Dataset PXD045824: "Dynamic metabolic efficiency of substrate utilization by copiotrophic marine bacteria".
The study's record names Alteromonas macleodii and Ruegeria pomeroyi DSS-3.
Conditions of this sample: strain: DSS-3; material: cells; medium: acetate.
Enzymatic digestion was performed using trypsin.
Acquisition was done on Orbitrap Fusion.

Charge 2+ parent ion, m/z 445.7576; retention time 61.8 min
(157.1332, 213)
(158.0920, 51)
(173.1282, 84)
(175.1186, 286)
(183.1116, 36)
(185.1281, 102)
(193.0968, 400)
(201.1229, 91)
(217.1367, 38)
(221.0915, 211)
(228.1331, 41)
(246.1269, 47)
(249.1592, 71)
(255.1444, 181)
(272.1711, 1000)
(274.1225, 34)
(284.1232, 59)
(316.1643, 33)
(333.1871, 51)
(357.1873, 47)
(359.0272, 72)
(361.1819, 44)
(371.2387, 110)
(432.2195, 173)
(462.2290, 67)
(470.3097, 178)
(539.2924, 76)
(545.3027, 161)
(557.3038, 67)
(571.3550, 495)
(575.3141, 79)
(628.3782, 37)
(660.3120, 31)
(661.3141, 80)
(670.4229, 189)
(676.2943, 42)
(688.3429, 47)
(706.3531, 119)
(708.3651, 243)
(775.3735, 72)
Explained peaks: y1 +R at 175.1186 | y2 +P at 272.1711 | y3 +V at 371.2387 | y4 +V at 470.3097 | y5 +T at 571.3550 | y6 +V at 670.4229 | b2 +GY at 221.0915 | y1-NH3 at 158.0920 | y2-NH3 at 255.1444 | a2 at 193.0968 | internal-VT-CO at 173.1282 | internal-VT-H2O at 183.1116 | internal-VT at 201.1229
Ranked matches: {"GYVTVVPR": "90%"}
Monoisotopic mass: 889.5022 Da; Precursor mass error: -1.7 ppm; Intensity explained: 61%; Bonds covered: 6 of 7; Observed mass: 889.501 Da; Order taken from the database: G1-Y2
Probable second peptide in the scan: ALYLAGER (2+), giving b2 at 185.1281 | y3 at 361.1819 | y4 at 432.2195 | y5 at 545.3027 | y6 at 708.3651